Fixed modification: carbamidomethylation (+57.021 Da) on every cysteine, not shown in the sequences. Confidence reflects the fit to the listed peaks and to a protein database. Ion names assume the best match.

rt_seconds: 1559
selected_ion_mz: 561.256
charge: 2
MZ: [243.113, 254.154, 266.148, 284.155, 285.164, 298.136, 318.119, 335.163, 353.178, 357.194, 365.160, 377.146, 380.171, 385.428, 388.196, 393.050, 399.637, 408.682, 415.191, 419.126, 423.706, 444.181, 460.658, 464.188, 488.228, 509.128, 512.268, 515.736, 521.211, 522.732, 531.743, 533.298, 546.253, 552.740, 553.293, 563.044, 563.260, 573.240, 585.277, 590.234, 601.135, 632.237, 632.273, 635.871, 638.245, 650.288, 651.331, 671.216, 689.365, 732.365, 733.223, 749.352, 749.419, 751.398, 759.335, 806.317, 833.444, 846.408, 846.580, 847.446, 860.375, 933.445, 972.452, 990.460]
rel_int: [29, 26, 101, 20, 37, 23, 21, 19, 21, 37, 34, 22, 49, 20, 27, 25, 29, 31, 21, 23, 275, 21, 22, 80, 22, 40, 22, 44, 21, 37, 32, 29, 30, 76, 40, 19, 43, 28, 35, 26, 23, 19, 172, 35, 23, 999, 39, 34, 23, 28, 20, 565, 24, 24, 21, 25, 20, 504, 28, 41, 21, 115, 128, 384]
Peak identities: 464.188 (y3+) | 563.260 (y4+) | 650.288 (y5+) | 749.352 (y6+) | 846.408 (y7+) | 423.706 (y7++) | 933.445 (y8+) | 990.460 (y9+) | 318.119 (y2-NH3+) | 632.273 (y5-H2O+) | 415.191 (y7-NH3++) | 972.452 (y9-H2O+) | 552.740 (precursor-NH3++) | 512.268 (int. PVSVE)
Peptide candidates:
- MGSPVSVECR [0.99]
Modified residues: only the fixed ones; Theoretical neutral mass: 1120.5005 Da; Share of listed intensity explained: 70%; Bonds covered: 7 of 9; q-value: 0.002; Protein: Basement membrane-specific heparan sulfate proteoglycan core protein-like (LOC116042808, A0A8C9YEX3); Residues: 127-136; Observed mass: 1120.497 Da; Residues whose order the peaks leave open: E8-R10

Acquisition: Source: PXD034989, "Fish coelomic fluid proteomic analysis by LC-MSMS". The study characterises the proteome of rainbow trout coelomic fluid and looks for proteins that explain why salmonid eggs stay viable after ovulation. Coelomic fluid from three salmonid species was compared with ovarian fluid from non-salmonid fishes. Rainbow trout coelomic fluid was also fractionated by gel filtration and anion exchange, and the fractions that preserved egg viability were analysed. Digestion: trypsin. Acquisition was done on timsTOF Pro.